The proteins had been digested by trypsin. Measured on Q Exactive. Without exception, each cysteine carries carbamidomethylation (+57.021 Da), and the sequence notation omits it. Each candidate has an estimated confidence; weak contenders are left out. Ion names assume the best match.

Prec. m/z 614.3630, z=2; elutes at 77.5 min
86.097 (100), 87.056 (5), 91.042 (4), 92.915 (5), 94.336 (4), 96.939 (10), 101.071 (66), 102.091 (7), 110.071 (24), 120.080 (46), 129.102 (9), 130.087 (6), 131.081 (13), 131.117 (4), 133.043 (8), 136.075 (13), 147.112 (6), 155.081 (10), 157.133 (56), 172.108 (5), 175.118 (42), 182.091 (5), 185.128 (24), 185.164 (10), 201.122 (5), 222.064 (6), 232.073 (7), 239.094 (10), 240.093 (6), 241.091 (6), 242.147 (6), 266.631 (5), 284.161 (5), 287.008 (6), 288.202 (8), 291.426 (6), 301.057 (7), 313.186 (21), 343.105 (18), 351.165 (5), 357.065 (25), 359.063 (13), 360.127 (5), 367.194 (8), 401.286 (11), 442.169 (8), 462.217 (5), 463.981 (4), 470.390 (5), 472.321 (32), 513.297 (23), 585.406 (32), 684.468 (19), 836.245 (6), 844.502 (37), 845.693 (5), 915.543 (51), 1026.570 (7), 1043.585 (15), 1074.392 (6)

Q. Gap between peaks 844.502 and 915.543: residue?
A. Delta = 71.041; match: alanine (A) (residue mass 71.037).

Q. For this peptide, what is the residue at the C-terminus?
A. R = arginine.

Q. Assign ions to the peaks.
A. 175.118 [y1 +R], 288.202 [y2 +I], 401.286 [y3 +L], 472.321 [y4 +A], 585.406 [y5 +L], 684.468 [y6 +V], 844.502 [y7 +C], 915.543 [y8 +A], 185.128 [b2 +AL], 313.186 [b3 +Q], 1026.570 [y9-NH3], 367.194 [b4-NH3], 157.133 [a2], 232.073 [internal AC], 242.147 [internal LQ], 86.097 [L/I immonium], 101.071 [Q immonium], 133.043 [C(cam) immonium]

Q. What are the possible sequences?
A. ALQACVLALIR
Confidence: 0.99